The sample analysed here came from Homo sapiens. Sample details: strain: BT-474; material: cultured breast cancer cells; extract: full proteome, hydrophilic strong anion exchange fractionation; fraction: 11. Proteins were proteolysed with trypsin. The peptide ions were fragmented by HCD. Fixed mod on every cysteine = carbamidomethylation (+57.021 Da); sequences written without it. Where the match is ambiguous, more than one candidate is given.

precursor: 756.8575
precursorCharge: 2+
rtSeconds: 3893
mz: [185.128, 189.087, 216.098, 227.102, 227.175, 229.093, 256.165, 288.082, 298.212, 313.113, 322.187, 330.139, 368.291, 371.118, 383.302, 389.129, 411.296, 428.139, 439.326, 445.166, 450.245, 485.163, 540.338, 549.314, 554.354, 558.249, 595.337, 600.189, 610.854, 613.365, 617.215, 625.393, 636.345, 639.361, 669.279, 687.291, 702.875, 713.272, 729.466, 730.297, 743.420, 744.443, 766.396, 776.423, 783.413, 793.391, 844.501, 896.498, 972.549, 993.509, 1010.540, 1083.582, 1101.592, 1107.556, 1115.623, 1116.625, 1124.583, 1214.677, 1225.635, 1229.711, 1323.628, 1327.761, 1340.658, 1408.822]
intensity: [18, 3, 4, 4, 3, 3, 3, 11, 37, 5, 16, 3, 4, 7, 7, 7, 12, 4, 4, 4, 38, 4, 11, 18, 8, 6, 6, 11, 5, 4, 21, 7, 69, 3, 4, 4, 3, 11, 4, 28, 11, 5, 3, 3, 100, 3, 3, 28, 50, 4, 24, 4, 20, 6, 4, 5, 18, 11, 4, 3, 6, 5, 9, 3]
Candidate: [Carbamyl]-EDTNNLFSVQFR (confidence 99%)
Molecular formula: C65H97N19O23 | Monoisotopic mass: 1511.7005 Da | Precursor mass error: -0.0 ppm | Intensity explained: 60% | Organism: Homo sapiens | Measured neutral mass: 1511.700 Da | Order not shown by the fragments: F11-R12
Fragment matches:
- 322.187: y2
- 450.245: y3
- 549.314: y4
- 636.345: y5
- 783.413: y6
- 896.498: y7
- 1010.540: y8
- 1124.583: y9
- 1225.635: y10
- 1340.658: y11
- 288.082: b2
- 389.129: b3
- 617.215: b5
- 730.297: b6
- 993.509: y8-NH3
- 1107.556: y9-NH3
- 1323.628: y11-NH3
- 371.118: b3-H2O
- 485.163: b4-H2O
- 600.189: b5-NH3
- 713.272: b6-NH3
- 216.098: internal TN
- 229.093: internal NN
- 330.139: internal TNN
- 445.166: internal DTNN